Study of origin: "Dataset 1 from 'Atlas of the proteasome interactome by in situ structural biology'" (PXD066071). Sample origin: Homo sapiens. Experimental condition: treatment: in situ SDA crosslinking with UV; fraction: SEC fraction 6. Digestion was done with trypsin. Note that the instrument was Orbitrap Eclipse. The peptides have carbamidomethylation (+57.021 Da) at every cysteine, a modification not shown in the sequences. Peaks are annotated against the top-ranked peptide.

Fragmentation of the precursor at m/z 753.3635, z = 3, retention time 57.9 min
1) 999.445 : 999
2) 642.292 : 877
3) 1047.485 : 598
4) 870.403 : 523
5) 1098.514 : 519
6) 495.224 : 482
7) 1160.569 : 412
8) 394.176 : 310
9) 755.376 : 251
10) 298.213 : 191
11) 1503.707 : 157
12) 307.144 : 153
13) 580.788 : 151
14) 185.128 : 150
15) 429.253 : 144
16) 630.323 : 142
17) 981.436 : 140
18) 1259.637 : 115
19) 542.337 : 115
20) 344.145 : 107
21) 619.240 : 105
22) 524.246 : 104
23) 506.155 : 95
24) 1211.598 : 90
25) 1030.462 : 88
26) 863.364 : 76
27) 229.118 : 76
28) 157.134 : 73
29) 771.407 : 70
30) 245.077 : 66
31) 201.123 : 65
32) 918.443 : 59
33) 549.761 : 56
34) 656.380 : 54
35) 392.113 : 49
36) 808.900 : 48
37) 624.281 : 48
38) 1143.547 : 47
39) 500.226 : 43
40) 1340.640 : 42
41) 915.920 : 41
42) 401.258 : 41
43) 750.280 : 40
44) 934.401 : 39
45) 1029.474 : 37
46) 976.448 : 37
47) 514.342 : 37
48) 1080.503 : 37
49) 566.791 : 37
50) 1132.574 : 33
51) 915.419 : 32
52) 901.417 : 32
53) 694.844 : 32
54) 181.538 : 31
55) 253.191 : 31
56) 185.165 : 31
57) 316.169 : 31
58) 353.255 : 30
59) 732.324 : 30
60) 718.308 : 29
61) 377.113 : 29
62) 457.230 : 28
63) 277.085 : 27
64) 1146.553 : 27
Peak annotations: {"y8": 999.445, "y5": 642.292, "b9": 1047.485, "y7": 870.403, "y9": 1098.514, "y4": 495.224, "b10": 1160.569, "y3": 394.176, "y6": 755.376, "b3": 298.213, "b13": 1503.707, "y2": 307.144, "b2": 185.128, "b4": 429.253, "y8-H2O": 981.436, "b11": 1259.637, "b5": 542.337, "int(VED)": 344.145, "int(NDM[Oxidation]E)": 506.155, "y10": 1211.598, "b9-NH3": 1030.462, "int(VE)": 229.118, "a2": 157.134, "b7": 771.407, "int(ED)": 245.077, "int(VE-CO)": 201.123, "b8": 918.443, "y9++": 549.761, "b6": 656.380, "int(DM[Oxidation]E)": 392.113, "y5-H2O": 624.281, "b10-NH3": 1143.547, "y8++": 500.226, "y11": 1340.640, "y15++ isotope": 915.920, "a4": 401.258, "b9-H2O": 1029.474, "a5": 514.342, "y9-H2O": 1080.503, "a10": 1132.574, "y15++": 915.419, "b8-NH3": 901.417, "int(ALM)": 316.169, "int(NDM[Oxidation])": 377.113, "int(LVED)": 457.230, "int(M[Oxidation]E)": 277.085}
Proposed peptides:
1. LALMLNDM[Oxidation]ELVEDIFTSCK (prob. 99%)
Mods: oxidation on M8 | Chemical formula: C97H160N22O33S3 | Intensity explained: 88% | Cleavages seen: 16 of 18 | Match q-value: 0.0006 | Source protein: 26S proteasome non-ATPase regulatory subunit 2 (PSMD2, Q13200) | Species: Homo sapiens | Neutral mass: 2257.069 Da